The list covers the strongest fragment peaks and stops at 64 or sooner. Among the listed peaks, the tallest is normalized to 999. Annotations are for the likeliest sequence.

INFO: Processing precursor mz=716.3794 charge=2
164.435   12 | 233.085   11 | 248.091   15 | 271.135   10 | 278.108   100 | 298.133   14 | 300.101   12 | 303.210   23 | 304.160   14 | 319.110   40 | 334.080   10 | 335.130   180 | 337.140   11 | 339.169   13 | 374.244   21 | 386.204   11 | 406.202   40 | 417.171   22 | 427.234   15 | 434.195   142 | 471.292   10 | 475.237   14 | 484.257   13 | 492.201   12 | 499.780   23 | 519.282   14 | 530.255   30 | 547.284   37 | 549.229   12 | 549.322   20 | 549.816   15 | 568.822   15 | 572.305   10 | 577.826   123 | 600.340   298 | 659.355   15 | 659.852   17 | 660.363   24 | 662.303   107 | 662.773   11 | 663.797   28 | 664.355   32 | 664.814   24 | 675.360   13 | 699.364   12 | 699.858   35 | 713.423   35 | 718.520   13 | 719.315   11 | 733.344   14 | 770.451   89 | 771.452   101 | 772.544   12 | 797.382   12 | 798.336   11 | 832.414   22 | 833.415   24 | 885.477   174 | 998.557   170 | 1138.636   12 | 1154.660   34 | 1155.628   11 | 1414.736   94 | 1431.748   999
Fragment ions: y(2) +KR (303.210) | y(3) +A (374.244) | y(5) +PE (600.340) | y(6) +I (713.423) | y(7) +G (770.451) | y(8) +D (885.477) | y(9) +I (998.557) | y(9) 2+ (499.780) | y(10) 2+ +V (549.322) | y(11) +G (1154.660) | y(11) 2+ (577.826) | y(12) 2+ +Y (659.355) | b(2) +NY (278.108) | b(3) +G (335.130) | b(4) +V (434.195) | b(5) +I (547.284) | b(6) +D (662.303) | b(7) +G (719.315) | b(8) +I (832.414) | y(11)-H2O 2+ (568.822) | b(4)-NH3 (417.171) | b(5)-NH3 (530.255) | a(4) (406.202) | p (1431.748) | y(12) 2+ M+1 (659.852)
Suggested sequence: NYGVIDGIPEAKR - 0.99
Monoisotopic mass: 1430.7518 Da
Mass error: -5.3 ppm
Share of listed intensity explained: 78%
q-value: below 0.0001
Precursor neutral mass: 1430.744 Da

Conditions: Enzyme used for proteolysis: trypsin.